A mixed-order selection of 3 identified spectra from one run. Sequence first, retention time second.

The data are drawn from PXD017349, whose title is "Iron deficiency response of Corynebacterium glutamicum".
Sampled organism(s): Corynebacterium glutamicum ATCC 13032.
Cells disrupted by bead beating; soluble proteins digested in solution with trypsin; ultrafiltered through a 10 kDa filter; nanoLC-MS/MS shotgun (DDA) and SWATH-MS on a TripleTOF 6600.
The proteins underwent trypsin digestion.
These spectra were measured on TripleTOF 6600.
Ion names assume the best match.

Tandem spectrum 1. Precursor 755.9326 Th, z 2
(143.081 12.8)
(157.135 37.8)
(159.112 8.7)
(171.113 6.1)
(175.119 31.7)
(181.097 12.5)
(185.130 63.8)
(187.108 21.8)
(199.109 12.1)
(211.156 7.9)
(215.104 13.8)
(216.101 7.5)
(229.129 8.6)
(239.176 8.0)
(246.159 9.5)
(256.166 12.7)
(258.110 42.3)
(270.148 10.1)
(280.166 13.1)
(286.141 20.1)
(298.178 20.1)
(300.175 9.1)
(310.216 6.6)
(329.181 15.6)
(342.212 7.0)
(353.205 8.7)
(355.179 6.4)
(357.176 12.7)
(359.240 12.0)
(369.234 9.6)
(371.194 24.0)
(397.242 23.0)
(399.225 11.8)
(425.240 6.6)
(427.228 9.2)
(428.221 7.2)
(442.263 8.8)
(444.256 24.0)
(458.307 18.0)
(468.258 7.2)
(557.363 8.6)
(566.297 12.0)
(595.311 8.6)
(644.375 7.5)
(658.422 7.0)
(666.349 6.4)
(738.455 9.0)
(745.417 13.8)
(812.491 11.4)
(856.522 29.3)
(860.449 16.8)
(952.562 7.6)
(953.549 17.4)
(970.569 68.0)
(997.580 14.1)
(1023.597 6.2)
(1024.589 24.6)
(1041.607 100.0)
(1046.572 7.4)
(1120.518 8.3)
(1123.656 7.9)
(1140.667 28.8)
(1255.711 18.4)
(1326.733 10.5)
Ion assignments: y10 at 1041.607 | y9 at 970.569 | b2 at 185.130 | int. AAD at 258.110 | a2 at 157.135 | y1 at 175.119 | y8 at 856.522 | y11 at 1140.667 | y10-17 at 1024.589 | b4 at 371.194 | int. PTVV at 397.242 | int. DV-28 at 187.108 | int. ADV at 286.141 | int. PTV at 298.178 | y12 at 1255.711 | y4 at 458.307 | y9-17 at 953.549 | int. DV at 215.104 | int. PTV-18 at 280.166 | int. AA at 143.081 | b3 at 256.166 | int. AADV at 357.176 | int. TP-18 at 181.097 | int. TP at 199.109 | y3 at 359.240 | int. TPTV at 399.225 | y13 at 1326.733 | y7-18(2+) at 369.234 | y2 at 246.159 | y7-17 at 738.455 | y2-17 at 229.129 | y11-17 at 1123.656 | y9-18 at 952.562 | y6 at 658.422 | y3-17 at 342.212 | y10-18 at 1023.597 | int. VA at 171.113
Hits:
- LAADVANTPTVVIAR (very strong)
Recorded at 56.3 min

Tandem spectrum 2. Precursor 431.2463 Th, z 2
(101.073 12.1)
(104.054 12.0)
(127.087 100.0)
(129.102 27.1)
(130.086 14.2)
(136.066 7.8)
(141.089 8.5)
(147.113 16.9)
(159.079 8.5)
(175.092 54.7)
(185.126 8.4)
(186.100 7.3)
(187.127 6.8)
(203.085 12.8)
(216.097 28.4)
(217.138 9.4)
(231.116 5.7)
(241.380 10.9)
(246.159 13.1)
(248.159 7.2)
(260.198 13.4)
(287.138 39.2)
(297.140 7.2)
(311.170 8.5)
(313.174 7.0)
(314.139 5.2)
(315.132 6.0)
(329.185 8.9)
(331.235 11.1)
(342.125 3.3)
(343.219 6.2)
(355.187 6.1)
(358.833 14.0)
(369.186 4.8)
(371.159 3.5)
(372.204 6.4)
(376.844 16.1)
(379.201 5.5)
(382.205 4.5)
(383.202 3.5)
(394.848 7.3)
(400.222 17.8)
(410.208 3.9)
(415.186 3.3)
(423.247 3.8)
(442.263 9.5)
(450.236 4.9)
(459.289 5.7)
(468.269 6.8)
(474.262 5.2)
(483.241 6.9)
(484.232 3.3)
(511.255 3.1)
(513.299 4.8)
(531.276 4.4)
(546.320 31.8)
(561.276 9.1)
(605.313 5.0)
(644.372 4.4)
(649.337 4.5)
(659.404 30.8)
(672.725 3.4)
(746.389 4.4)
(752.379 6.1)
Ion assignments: a2 at 175.092 | int. SQA at 287.138 | y5 at 546.320 | y6 at 659.404 | y1-18 at 129.102 | int. ISQA at 400.222 | y1 at 147.113 | y1-17 at 130.086 | y2 at 260.198 | b2 at 203.085 | imm(Q) at 101.073 | imm(M) at 104.054 | y3 at 331.235 | y4-17 at 442.263 | int. ISQ at 329.185 | int. ISQ-18 at 311.170 | y4 at 459.289
Hits:
- AMISQALK (very strong)
Recorded at 30.7 min

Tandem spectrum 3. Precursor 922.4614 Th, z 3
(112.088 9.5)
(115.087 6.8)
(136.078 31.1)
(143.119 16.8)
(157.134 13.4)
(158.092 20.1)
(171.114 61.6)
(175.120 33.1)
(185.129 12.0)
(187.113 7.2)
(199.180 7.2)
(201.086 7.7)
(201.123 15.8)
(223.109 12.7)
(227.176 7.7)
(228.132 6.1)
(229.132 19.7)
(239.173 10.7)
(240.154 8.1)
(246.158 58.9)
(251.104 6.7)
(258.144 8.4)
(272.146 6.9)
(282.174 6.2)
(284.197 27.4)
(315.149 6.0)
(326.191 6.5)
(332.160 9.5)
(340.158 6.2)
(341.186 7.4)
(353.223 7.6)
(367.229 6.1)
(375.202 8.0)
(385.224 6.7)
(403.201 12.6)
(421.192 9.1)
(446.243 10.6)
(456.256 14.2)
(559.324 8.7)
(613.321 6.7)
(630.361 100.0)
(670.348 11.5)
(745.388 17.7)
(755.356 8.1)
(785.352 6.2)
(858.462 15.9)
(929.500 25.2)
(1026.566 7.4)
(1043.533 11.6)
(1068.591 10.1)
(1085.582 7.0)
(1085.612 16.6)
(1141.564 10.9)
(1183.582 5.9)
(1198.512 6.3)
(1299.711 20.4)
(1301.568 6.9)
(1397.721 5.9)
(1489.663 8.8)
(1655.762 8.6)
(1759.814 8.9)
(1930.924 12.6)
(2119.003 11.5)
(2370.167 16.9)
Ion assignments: y6 at 630.361 | b2 at 171.114 | y2 at 246.158 | y1 at 175.120 | imm(Y) at 136.078 | b3 at 284.197 | y9 at 929.500 | y12 at 1299.711 | y1-17 at 158.092 | y2-17 at 229.132 | y7 at 745.388 | a2 at 143.119 | y10 at 1085.612 | y8 at 858.462 | int. LS at 201.123 | y9-18(2+) at 456.256 | int. AI-28 at 157.134 | int. SY-28 at 223.109 | y20 at 1930.924 | int. AI at 185.129 | y22 at 2119.003 | y4 at 446.243 | y10-17 at 1068.591 | imm(R-17) at 112.088 | y5 at 559.324 | y3 at 375.202 | int. IL at 227.176 | int. IL-28 at 199.180 | int. SY at 251.104 | y13-17 at 1397.721
Hits:
- VAILSYSTGNSGGGSDVDRAIDALAEAR (very strong)
Recorded at 77.4 min